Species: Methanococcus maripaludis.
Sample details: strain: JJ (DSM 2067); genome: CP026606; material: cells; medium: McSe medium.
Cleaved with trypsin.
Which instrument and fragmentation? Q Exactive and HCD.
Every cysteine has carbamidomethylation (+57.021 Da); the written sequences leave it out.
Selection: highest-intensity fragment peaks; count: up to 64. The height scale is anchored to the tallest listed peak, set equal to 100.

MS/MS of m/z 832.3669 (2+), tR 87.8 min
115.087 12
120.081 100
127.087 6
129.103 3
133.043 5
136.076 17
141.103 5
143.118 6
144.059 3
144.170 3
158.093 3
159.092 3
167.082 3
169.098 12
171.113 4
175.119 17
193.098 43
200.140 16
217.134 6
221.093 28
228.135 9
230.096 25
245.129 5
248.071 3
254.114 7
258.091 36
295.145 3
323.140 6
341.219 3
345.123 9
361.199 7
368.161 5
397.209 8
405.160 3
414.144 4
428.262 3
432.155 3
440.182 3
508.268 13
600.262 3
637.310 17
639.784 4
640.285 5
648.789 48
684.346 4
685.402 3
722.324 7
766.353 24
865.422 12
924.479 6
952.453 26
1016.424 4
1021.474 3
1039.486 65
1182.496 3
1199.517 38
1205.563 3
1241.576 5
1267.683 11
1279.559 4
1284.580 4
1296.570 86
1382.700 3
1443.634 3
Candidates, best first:
1. GYFPCSSVEEFWR (99%)
PTMs: only the fixed ones
Theoretical neutral mass: 1662.7137 Da
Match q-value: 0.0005
Protein's organism: Methanococcus maripaludis
Residues the ladder does not order: G1-Y2
Peak identities: 120.08 (imm(F)), 1296.57 (y10), 1039.49 (y8), 648.79 (y10++), 193.10 (a2), 1199.52 (y9), 258.09 (PC internal), 221.09 (b2), 952.45 (y7), 230.10 (PC-CO internal), 766.35 (y5), 175.12 (y1), 637.31 (y4), 136.08 (imm(Y)), 508.27 (y3), 865.42 (y6), 345.12 (PCS internal), 722.32 (y11++), 361.20 (y2), 217.13 (FP-CO internal), 245.13 (FP internal), 368.16 (b3), 640.29 (y10-H2O++ isotope), 133.04 (imm(C(cam))), 639.78 (y10-H2O++), 1182.50 (y9-NH3), 1021.47 (y8-H2O), 159.09 (imm(W)), 1443.63 (y11), 158.09 (y1-NH3), 432.16 (PCSS internal), 248.07 (CS internal), 405.16 (FPC internal), 600.26 (y9++)